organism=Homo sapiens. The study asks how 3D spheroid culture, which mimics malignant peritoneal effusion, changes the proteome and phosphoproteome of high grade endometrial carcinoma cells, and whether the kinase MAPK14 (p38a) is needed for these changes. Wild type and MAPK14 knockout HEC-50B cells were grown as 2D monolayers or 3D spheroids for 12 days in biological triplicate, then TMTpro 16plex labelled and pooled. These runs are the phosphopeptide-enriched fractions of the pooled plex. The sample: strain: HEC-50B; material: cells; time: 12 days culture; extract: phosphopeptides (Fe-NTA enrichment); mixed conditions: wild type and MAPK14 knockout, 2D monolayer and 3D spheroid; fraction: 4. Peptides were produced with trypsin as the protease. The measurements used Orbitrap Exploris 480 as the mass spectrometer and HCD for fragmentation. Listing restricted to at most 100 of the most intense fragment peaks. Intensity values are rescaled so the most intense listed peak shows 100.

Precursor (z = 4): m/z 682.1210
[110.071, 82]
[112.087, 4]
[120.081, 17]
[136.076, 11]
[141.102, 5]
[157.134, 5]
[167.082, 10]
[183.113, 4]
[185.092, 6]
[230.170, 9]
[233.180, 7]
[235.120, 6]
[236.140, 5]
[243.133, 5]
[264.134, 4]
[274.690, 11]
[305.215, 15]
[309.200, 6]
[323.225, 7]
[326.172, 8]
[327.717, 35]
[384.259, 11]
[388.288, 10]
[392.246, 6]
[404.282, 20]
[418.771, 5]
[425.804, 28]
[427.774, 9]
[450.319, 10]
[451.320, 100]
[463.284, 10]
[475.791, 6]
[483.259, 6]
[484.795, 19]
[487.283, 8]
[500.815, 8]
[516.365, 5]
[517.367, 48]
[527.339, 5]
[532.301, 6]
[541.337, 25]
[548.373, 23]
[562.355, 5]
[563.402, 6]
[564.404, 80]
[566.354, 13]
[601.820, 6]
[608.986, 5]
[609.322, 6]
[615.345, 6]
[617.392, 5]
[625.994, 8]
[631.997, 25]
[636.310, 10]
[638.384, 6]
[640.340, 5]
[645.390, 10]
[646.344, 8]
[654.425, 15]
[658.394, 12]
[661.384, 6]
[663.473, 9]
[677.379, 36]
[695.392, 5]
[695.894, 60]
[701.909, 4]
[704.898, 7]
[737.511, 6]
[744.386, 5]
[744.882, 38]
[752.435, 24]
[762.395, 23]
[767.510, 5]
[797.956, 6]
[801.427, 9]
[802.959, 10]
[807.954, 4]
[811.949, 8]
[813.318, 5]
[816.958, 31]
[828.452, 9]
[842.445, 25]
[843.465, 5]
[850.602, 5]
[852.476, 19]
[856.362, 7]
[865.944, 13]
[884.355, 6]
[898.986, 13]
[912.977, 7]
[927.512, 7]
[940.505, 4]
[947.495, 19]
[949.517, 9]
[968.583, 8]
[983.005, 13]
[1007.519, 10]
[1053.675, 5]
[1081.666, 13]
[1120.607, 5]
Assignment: [TMTpro]-VIHLSNLPHSGYSDS[Phospho]AVLK[TMTpro] (moderate); or [TMTpro]-VIHLSNLPHSGYS[Phospho]DSAVLK[TMTpro] (very weak)
Measured neutral mass: 2724.455 Da
Peaks accounted for (first sequence): 110.071 is H immonium, 136.076 is Y immonium, 235.120 is internal PH, 305.215 is tag ion, 327.717 is b3^2, 384.259 is b4^2, 404.282 is b1, 418.771 is b5-H2O^2, 427.774 is b5^2, 451.320 is y1, 475.791 is b6-H2O^2, 484.795 is b6^2, 487.283 is b11^3, 517.367 is b2, 541.337 is b7^2, 564.404 is y2, 608.986 is b14^3, 609.322 is b14^3 M+1, 654.425 is b3, 658.394 is b9^2, 663.473 is y3, 701.909 is b10^2, 767.510 is b4, 811.949 is b12^2, 912.977 is b14^2, 947.495 is b15-H3PO4^2, 968.583 is b6, 983.005 is b16-H3PO4^2, 1053.675 is a7, 1081.666 is b7